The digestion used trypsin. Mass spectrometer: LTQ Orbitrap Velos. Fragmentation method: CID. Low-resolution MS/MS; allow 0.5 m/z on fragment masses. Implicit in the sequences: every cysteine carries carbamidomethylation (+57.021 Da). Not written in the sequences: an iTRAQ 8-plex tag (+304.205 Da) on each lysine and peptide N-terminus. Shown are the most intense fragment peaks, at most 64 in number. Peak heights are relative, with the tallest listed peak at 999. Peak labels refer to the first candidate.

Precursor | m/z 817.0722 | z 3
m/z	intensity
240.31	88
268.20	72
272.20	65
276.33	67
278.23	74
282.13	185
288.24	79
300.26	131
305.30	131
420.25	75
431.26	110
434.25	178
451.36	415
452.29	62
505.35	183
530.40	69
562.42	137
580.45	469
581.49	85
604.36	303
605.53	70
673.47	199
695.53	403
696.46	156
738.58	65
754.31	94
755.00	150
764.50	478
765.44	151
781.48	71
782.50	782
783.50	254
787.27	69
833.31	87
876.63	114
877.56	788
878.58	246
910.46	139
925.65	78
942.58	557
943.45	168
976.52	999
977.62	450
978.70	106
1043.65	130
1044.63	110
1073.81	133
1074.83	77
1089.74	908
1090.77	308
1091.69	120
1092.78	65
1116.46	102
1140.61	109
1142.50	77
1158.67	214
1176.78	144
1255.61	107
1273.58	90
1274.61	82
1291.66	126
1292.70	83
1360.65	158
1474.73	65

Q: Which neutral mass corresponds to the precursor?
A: With 1.00728 as the proton mass, (m/z − 1.00728) × 3 = 2448.195 Da.

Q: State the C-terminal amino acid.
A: Residue: lysine (K).

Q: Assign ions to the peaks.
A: y1 +K 451.36 | y2 +E 580.45 | y3 +D 695.53 | y4 +S 782.50 | y5 +C 942.58 | y6 +T 1043.65 | y7 +D 1158.67 | y8 +D 1273.58 | y9 +S 1360.65 | y11^2 +VL 787.27 | b1 +E 434.25 | b2 +A 505.35 | b3 +V 604.36 | b4 +C 764.50 | b5 +I 877.56 | b6 +V 976.52 | b7 +L 1089.74 | b8 +S 1176.78 | b9 +D 1291.66 | b11^2 +DT 754.31 | y2-H2O 562.42 | y7-H2O 1140.61 | y8-H2O 1255.61 | y1+i 452.29 | y2+i 581.49 | b3+i 605.53 | y3+i 696.46 | y4+i 783.50 | b5+i 878.58 | y5+i 943.45 | b6+i 977.62 | y6+i 1044.63 | b7+i 1090.77 | y8+i 1274.61 | b9+i 1292.70

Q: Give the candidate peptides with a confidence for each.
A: EAVCIVLSDDTCSDEK
Confidence: almost certain